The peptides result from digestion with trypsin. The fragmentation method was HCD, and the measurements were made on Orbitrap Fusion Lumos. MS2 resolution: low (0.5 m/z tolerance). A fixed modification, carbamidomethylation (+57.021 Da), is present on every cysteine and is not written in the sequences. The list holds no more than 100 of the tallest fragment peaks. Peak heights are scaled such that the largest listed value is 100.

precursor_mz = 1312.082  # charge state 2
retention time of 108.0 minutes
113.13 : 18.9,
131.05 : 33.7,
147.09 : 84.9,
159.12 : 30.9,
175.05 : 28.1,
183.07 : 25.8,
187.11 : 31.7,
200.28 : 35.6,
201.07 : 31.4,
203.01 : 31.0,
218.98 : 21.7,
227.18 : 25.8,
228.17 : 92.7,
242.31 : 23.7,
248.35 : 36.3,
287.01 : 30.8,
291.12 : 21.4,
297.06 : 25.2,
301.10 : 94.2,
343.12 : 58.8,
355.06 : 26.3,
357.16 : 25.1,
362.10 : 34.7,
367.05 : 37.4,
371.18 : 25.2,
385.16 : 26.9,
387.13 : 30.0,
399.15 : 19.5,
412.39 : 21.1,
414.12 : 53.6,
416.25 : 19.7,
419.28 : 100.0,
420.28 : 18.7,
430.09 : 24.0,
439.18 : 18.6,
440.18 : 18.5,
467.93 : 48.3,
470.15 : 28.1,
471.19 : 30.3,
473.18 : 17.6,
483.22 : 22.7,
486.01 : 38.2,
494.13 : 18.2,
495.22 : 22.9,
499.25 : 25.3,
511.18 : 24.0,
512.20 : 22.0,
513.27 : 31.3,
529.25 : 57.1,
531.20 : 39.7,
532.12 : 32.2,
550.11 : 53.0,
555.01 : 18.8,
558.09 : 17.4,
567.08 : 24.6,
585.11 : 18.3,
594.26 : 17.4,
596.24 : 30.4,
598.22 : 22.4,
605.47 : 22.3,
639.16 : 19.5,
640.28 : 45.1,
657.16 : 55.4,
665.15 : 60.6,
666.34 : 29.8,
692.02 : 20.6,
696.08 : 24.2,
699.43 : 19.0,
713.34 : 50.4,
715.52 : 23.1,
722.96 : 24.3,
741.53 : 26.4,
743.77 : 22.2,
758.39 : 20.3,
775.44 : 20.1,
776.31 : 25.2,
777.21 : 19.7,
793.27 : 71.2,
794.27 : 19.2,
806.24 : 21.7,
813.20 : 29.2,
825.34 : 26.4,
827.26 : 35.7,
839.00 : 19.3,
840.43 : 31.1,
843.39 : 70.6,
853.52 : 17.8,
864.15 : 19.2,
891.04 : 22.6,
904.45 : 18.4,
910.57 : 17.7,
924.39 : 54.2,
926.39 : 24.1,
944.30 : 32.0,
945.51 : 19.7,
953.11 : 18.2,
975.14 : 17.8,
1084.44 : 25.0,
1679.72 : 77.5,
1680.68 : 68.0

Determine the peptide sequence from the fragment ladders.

The precursor at m/z 1312.082 with charge 2+ has a neutral mass of 2622.149 Da.

With water plus a proton (19.018) as the starting point, the y ladder from the C-terminus reads:
y1 147.09: +128.07 = K/Q
y2 248.35: +101.26 = T
y3 362.10: +113.75 = N
y4 419.28: +57.18 = G
y5 550.11: +130.83 = M
y6 665.15: +115.04 = D
y7 793.27: +128.12 = K/Q
y8 924.39: +131.12 = M
y9 1084.44: +160.05 = C(+57.02)
y 1679.72: +595.28 = a stretch of undetermined residues
From: last y ion; to: whole peptide (MH+); difference: 943.44 = a stretch of undetermined residues

b ladder from the N-terminus, baseline proton = 1.007:
b 187.11: +186.10 = possibly W, or A + D, or E + G, or S + V (order not shown)
b 301.10: +113.99 = N
b 414.12: +113.02 = L/I
b 529.25: +115.13 = D
b 657.16: +127.91 = K/Q
b 843.39: +186.23 = W
b 944.30: +100.91 = T

Together the steps give {186.10}NLD(K/Q)WT{595.28}CM(K/Q)DMGNT(K/Q), with each open stretch written as its mass. Each L may be isoleucine.

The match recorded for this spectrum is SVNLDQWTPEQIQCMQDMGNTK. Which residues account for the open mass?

186.10 = SV (calculated 186.100)
595.28 = PEQIQ (calculated 595.297)
Total: 2622.151 Da calculated, 2622.149 Da from the precursor.

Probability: 99%
Fragment annotation: 147.09 y1 +K; 248.35 y2 +T; 362.10 y3 +N; 419.28 y4 +G; 550.11 y5 +M; 665.15 y6 +D; 793.27 y7 +Q; 924.39 y8 +M; 1084.44 y9 +C; 1679.72 y14; 840.43 y14^2; 891.04 y15^2 +T; 187.11 b2 +SV; 301.10 b3 +N; 414.12 b4 +L; 529.25 b5 +D; 657.16 b6 +Q; 843.39 b7 +W; 944.30 b8 +T; 776.31 y7-17; 511.18 b5-18; 639.16 b6-18; 640.28 b6-17; 825.34 b7-18; 926.39 b8-18; 420.28 y4 M+1; 666.34 y6 M+1; 794.27 y7 M+1; 1680.68 y14 M+1